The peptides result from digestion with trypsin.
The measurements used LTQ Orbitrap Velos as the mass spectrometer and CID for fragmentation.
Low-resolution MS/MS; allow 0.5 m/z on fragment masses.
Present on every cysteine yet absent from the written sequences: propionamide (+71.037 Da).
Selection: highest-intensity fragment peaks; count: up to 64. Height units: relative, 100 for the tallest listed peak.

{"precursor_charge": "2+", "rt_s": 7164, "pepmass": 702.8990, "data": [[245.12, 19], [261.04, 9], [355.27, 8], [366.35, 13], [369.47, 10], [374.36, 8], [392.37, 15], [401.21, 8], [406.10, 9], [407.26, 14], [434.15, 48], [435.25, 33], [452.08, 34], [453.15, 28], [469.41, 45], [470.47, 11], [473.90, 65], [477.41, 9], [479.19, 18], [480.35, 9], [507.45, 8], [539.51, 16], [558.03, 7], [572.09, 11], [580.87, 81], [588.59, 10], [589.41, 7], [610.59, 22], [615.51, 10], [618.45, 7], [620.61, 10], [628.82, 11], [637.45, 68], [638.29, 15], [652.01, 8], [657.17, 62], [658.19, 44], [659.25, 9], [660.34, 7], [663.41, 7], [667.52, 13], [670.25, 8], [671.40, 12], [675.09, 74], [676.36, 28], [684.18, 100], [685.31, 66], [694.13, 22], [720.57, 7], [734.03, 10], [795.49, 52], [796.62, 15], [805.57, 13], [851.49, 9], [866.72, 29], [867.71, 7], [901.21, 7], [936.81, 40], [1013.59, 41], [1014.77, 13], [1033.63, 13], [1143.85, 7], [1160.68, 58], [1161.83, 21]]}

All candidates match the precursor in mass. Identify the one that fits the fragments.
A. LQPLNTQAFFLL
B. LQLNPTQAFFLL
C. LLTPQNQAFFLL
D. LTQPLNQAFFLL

Choose B, LQLNPTQAFFLL. Matched b and y ions stand at 10 for A, 12 for B, 9 for C and 9 for D.

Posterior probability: 99%
Fragment assignments: {"245.12": "y2 +LL", "392.37": "y3 +F", "539.51": "y4 +F", "610.59": "y5 +A", "936.81": "y8 +PTQ", "355.27": "b3 +LQL", "469.41": "b4 +N", "667.52": "b6 +PT", "795.49": "b7 +Q", "866.72": "b8 +A", "1013.59": "b9 +F", "1160.68": "b10 +F", "374.36": "y3-18", "720.57": "y6-18", "1033.63": "y9-17", "1143.85": "b10-17", "694.13": "prec-18^2", "470.47": "b4 M+1", "796.62": "b7 M+1", "867.71": "b8 M+1", "1014.77": "b9 M+1", "1161.83": "b10 M+1"}